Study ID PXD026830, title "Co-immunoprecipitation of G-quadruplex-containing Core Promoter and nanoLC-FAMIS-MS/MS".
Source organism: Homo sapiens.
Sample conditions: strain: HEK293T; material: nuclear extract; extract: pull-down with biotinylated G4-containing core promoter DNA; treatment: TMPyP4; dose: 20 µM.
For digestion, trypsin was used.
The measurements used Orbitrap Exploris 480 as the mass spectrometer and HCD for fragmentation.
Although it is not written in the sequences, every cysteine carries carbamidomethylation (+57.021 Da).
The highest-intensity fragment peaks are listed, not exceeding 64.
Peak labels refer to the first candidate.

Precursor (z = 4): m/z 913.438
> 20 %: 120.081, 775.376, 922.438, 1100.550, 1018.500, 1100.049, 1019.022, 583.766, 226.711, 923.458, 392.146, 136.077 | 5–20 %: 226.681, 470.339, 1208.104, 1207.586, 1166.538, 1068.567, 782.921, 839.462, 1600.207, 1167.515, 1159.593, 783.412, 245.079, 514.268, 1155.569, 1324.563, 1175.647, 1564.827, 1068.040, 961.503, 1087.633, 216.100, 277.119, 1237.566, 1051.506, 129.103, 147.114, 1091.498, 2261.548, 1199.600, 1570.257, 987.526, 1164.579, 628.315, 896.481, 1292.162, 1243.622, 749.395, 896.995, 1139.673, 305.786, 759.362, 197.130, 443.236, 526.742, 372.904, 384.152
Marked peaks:
immonium F 120.081
y1-H2O 129.103
immonium Y 136.077
y1 147.114
int. SQ 216.100
int. ED 245.079
int. FE 277.119
int. FED 392.146
b4 443.236
y4 470.339
b5 514.268
b11++ 583.766
b7 628.315
b8 775.376
y13++ 782.921
y14++ 839.462
y15++ 896.481
b9 922.438
y17++ 1018.500
b10 1051.506
y9 1087.633
y18++ 1100.049
y18++ iso1 1100.550
y19-NH3++ 1155.569
b11 1166.538
y20++ 1207.586
b12 1237.566
b13 1324.563
y13 1564.827
Putative peptide: KGQEAGGFFEDASQYDENLSFQDM(ox)NLSRPLLK 0.90
Modified residues: oxidation on M24
Formula: C159H240N42O55S
Calculated mass: 3649.6995 Da
Explained intensity: 63%
Bonds covered: 17 of 31
Taxon: Homo sapiens
Precursor neutral mass: 3649.723 Da
Order taken from the database: K1-E4, D16-E17, S20-D23, M24-R28, P29-L31